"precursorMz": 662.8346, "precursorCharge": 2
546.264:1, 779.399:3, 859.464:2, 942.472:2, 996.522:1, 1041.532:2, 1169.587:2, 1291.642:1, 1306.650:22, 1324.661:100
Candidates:
* EQAHK(hib)VYVQH (confidence 40%)
Annotated peaks:
parent	1324.661
b6	779.399
b9	1169.587
y6	859.464
b7	942.472
b8	1041.532
y7	996.522
y4	546.264

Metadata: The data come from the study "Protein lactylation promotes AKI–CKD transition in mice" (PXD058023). Sample origin: Mus musculus. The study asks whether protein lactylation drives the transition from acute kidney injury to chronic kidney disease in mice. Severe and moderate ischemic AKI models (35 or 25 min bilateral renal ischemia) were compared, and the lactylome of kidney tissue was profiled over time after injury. Sample conditions: material: kidney. Digestion enzyme: trypsin. Instrument of acquisition: timsTOF Pro. Fragments with a clear isotope pattern were recalculated as singly charged ions.